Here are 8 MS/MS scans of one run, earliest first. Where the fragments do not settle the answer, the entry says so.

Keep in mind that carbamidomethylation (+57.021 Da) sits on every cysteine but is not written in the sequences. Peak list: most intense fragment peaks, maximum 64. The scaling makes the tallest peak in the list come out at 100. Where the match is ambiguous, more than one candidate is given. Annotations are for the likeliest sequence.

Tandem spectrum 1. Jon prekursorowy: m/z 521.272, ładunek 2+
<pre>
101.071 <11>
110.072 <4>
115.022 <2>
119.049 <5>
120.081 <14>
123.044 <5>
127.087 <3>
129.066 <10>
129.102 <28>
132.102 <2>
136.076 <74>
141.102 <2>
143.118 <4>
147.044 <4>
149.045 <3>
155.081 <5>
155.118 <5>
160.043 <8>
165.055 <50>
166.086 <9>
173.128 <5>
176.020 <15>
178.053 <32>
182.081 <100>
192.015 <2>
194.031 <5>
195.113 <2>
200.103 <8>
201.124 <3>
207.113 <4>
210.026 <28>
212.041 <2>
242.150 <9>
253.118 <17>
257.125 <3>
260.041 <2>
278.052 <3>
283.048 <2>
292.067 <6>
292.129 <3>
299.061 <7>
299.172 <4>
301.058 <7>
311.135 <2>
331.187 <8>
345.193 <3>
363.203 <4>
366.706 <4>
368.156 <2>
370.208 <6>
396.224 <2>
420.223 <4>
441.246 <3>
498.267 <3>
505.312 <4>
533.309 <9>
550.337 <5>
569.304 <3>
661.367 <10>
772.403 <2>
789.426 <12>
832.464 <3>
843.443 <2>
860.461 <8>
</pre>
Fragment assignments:
m/z 101.071: imm. Q
m/z 129.066: int(AG)
m/z 136.076: imm. Y
m/z 182.081: y1
m/z 200.103: int(QA)
m/z 242.150: int(LQ)
m/z 253.118: y2
m/z 257.125: int(QAG)
m/z 292.129: y3-H2O
m/z 299.172: int(GLQ)
m/z 331.187: b6++
m/z 345.193: b3-H2O
m/z 363.203: b3
m/z 366.706: b7++
m/z 370.208: int(AGLQ)
m/z 420.223: b4
m/z 505.312: a5
m/z 533.309: b5
m/z 661.367: b6
m/z 772.403: b8-NH3
m/z 789.426: b8
m/z 832.464: a9
m/z 843.443: b9-NH3
m/z 860.461: b9
Top candidate: KYAGLQAGAY
Estimated probability: 0.98
Could also be: none

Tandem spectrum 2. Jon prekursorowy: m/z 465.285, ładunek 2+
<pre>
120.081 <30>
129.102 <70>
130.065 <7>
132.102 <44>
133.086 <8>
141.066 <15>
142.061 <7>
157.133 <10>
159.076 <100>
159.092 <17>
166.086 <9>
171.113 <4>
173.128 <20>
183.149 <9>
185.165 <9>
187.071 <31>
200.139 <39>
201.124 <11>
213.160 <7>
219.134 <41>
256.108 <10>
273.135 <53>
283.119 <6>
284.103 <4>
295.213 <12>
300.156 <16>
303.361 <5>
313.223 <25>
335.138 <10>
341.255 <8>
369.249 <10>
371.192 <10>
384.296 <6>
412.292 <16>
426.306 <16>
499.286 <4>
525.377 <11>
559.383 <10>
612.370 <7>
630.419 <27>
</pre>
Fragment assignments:
m/z 132.102: y1
m/z 159.076: a2
m/z 187.071: b2
m/z 201.124: y2-H2O
m/z 219.134: y2
m/z 300.156: b3
m/z 313.223: int(IAK)
m/z 341.255: int(KIV)
m/z 371.192: b4
m/z 412.292: int(AKIV)
m/z 426.306: int(IAKI)
m/z 499.286: b5
m/z 559.383: y5
m/z 612.370: b6
m/z 630.419: y6
Top candidate: DAIAKIVSL
Estimated probability: 0.98
Could also be: none

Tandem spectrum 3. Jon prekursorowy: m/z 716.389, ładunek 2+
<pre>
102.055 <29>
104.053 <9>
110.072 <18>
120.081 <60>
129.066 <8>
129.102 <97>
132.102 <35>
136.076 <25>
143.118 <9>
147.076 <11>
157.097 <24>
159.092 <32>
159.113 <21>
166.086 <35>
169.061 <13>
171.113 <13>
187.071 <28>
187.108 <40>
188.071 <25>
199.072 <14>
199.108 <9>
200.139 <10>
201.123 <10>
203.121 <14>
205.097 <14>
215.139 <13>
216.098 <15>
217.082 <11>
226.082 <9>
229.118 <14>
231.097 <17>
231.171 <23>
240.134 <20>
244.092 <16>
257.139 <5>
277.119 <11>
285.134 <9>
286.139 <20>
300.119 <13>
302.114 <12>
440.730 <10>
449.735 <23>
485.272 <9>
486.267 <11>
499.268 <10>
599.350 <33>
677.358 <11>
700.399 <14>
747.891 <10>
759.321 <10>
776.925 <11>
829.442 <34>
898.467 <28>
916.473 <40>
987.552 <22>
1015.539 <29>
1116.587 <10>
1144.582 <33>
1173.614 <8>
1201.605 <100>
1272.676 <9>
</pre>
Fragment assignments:
m/z 102.055: imm. E
m/z 132.102: y1
m/z 231.171: y2
m/z 286.139: int(VEG)
m/z 449.735: b8-H2O++
m/z 486.267: b4
m/z 499.268: b9-H2O++
m/z 599.350: b5
m/z 700.399: b6
m/z 829.442: b7
m/z 898.467: b8-H2O
m/z 916.473: b8
m/z 987.552: a9
m/z 1015.539: b9
m/z 1116.587: a10
m/z 1144.582: b10
m/z 1173.614: a11
m/z 1201.605: b11
Top candidate: SREILTESVEGVL
Estimated probability: 0.99
Could also be: none

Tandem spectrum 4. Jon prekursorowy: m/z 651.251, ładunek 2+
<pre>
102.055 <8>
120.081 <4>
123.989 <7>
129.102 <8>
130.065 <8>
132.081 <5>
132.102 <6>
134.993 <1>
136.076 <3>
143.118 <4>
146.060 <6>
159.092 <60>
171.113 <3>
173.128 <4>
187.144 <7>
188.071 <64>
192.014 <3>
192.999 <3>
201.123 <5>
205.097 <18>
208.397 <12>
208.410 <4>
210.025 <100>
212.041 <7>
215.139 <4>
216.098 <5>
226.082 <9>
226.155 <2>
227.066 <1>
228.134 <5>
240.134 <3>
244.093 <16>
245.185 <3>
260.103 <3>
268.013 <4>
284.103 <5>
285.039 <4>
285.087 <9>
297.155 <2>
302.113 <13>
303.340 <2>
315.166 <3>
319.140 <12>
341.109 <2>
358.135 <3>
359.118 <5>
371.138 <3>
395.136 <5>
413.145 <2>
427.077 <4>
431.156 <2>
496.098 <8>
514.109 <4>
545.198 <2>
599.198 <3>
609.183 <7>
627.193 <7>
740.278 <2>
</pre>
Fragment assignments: -
Top candidate: no peptide assigned

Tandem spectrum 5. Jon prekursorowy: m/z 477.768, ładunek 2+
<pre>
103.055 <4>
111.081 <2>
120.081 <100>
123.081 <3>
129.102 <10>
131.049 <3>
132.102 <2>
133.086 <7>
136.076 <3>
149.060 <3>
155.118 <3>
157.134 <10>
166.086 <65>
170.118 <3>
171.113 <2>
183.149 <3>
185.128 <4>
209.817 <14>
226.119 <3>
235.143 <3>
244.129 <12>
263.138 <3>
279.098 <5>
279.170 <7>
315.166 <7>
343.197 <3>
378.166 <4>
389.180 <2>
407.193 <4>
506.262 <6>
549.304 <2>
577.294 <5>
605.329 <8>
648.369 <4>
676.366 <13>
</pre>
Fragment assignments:
m/z 120.081: imm. F
m/z 136.076: imm. Y
m/z 157.134: int(AL-CO)
m/z 166.086: y1
m/z 171.113: int(VA)
m/z 185.128: int(AL)
m/z 226.119: b2-H2O
m/z 235.143: int(YV-CO)
m/z 244.129: b2
m/z 263.138: int(YV)
m/z 279.098: int(DY)
m/z 279.170: y2
m/z 378.166: int(DYV)
m/z 389.180: b3-H2O
m/z 407.193: b3
m/z 506.262: b4
m/z 605.329: b5
m/z 648.369: a6
m/z 676.366: b6
Top candidate: KDYVVALF
Estimated probability: 0.95
Could also be: none

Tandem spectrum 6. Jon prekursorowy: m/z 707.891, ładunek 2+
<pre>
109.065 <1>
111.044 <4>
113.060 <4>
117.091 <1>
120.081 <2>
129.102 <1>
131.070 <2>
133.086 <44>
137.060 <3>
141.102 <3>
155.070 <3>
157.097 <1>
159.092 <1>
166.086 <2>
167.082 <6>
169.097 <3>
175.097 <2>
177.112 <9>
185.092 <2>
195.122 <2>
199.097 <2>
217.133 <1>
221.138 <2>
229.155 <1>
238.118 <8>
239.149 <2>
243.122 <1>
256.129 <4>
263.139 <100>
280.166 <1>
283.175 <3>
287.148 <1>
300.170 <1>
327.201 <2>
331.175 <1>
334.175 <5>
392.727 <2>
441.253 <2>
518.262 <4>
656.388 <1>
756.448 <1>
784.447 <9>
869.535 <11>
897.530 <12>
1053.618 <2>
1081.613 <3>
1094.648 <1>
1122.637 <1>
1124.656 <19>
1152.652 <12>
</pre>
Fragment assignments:
m/z 120.081: imm. F
m/z 141.102: int(AP-CO)
m/z 157.097: int(PS-CO)
m/z 159.092: imm. W
m/z 166.086: y1
m/z 167.082: int(PS-H2O)
m/z 169.097: int(AP)
m/z 185.092: int(PS)
m/z 238.118: int(PSA-H2O)
m/z 256.129: int(PSA)
m/z 263.139: y2
m/z 300.170: b2
m/z 334.175: y3
m/z 392.727: b6++
m/z 518.262: y5
m/z 656.388: b5
m/z 756.448: a6
m/z 784.447: b6
m/z 869.535: a7
m/z 897.530: b7
m/z 1053.618: a9
m/z 1081.613: b9
m/z 1124.656: a10
m/z 1152.652: b10
Top candidate: IWRSIQLPSAPF
Estimated probability: 0.90
Could also be: none

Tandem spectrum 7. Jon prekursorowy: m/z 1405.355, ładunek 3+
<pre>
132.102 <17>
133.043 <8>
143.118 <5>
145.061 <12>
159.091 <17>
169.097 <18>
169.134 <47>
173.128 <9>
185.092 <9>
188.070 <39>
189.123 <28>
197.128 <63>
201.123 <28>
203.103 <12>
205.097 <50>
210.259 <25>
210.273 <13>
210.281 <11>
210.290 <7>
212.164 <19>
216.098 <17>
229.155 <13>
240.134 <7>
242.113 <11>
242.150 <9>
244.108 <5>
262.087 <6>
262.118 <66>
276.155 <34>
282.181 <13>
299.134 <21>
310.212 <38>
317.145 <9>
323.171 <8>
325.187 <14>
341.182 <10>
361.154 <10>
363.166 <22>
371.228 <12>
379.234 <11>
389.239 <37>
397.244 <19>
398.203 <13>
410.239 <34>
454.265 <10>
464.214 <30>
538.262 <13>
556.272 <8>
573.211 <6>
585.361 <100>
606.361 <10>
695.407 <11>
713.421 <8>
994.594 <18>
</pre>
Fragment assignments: -
Top candidate: no peptide assigned

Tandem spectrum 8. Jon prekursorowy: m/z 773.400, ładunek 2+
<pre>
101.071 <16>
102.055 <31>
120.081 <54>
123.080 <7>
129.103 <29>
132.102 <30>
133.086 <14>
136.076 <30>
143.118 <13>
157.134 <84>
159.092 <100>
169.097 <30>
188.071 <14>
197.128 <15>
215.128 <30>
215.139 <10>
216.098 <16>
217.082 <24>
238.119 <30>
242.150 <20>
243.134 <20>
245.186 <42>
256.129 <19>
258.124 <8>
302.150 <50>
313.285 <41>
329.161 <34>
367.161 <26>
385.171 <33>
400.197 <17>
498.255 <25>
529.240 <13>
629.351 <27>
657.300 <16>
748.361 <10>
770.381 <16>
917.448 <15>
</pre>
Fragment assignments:
m/z 102.055: imm. E
m/z 120.081: imm. F
m/z 132.102: y1
m/z 159.092: imm. W
m/z 238.119: int(PAS-H2O)
m/z 242.150: int(AGL)
m/z 245.186: y2
m/z 256.129: int(PAS)
m/z 329.161: b3
m/z 385.171: int(PASE)
m/z 400.197: b4
m/z 498.255: int(PASEL)
m/z 529.240: b5
m/z 629.351: y6
m/z 657.300: b7
m/z 770.381: b8
m/z 917.448: b9
Top candidate: AAWAEAGLFPASELL
Estimated probability: 0.99
Could also be: none

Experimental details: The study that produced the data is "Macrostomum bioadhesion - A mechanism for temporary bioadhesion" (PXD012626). This one is from Macrostomum lignano. Sample details: strain: DV1; material: adhesive footprints. Digestion protease: chymotrypsin. MS instrument: Q Exactive | fragmentation: HCD.